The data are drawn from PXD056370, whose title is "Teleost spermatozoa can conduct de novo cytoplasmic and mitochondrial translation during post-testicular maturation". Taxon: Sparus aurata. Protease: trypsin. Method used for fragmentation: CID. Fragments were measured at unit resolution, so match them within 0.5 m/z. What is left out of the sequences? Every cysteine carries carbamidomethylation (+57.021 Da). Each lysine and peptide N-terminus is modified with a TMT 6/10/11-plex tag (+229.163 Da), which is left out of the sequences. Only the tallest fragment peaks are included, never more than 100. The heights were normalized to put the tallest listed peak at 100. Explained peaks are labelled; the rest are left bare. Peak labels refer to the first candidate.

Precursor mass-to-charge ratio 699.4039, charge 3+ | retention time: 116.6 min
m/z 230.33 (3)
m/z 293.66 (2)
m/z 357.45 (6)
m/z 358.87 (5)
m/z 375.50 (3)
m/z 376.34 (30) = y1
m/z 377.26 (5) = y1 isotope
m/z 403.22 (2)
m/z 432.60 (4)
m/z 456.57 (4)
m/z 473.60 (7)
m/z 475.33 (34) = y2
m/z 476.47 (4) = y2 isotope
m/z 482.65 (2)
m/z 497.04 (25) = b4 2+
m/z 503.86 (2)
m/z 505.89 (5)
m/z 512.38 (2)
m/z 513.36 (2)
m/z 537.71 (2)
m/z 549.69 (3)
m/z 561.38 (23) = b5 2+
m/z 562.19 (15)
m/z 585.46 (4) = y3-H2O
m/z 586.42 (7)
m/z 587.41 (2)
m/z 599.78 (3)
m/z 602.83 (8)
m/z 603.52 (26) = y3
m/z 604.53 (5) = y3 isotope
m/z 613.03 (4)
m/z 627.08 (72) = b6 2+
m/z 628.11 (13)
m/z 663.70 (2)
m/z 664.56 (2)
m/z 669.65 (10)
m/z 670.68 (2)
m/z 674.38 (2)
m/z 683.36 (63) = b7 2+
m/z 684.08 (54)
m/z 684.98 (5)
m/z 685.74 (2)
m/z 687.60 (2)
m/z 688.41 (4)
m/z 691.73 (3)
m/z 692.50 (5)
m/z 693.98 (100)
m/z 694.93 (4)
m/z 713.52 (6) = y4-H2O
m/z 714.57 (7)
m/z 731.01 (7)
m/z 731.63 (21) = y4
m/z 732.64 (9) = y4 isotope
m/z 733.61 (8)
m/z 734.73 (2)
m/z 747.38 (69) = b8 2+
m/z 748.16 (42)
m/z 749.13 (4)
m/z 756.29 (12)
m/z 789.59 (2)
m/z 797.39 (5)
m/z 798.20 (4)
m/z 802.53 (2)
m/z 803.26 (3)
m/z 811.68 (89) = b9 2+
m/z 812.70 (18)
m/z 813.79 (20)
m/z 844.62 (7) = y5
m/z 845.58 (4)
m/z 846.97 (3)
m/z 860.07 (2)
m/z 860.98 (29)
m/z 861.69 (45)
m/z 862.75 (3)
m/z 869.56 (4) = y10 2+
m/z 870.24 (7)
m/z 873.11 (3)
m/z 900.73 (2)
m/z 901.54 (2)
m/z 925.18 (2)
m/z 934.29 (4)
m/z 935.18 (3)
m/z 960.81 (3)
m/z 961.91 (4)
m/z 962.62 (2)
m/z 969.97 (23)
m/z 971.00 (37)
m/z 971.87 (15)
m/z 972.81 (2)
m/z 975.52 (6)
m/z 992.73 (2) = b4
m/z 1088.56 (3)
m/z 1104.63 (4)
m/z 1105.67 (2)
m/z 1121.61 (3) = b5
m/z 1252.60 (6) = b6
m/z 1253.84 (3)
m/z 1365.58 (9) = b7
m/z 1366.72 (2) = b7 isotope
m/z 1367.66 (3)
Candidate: EKFEEMIQQVK
Estimated confidence: 0.99
Other contenders: none
Modified residues: only the fixed ones
Molecular formula: C86[13C]12H161N18[15N]3O26S
Precursor mass error: -2.7 ppm
Source protein: T-complex protein 1 subunit epsilon (CCT5, A0A671XH78)
Taxon: Sparus aurata
Residues the ladder does not order: K2-E4